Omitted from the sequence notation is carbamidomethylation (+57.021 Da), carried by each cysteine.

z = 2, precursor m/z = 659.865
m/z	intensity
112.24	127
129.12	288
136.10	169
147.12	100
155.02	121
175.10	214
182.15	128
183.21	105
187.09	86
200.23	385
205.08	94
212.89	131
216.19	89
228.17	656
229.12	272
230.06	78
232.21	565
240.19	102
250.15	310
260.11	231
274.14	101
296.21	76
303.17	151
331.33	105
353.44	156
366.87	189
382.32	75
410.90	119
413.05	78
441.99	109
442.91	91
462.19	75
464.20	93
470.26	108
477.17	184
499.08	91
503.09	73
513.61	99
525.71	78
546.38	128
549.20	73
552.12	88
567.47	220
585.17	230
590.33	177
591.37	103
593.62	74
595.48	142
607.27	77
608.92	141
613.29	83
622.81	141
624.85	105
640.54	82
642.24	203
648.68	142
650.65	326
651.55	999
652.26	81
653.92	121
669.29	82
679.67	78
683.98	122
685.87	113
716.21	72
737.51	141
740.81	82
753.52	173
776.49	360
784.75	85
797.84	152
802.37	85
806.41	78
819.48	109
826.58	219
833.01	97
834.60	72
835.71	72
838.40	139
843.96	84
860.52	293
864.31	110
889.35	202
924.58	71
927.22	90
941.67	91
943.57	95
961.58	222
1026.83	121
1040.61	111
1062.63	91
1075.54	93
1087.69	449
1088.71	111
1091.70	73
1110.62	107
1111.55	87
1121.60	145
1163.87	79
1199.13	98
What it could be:
1. NIITGFGRVEGR - 0.90
Molecular formula: C57H95N19O17
Theoretical neutral mass: 1317.7153 Da
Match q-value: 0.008
Peak identities: 175.10 is y1, 232.21 is y2, 410.90 is y7++, 1091.70 is y10, 546.38 is y10++, 228.17 is b2, 1087.69 is b10, 860.52 is y8-NH3, 200.23 is a2, 650.65 is prec-H2O++, 1088.71 is b10 13C

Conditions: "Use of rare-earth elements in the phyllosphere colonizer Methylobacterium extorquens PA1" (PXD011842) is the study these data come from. The material is from Methylorubrum extorquens PA1. Recorded for this sample: strain: PA1; material: bacterial cells. The sample was digested using trypsin. Instrument: Orbitrap Fusion; fragmentation: HCD. Fragments were measured at unit resolution, so match them within 0.5 m/z.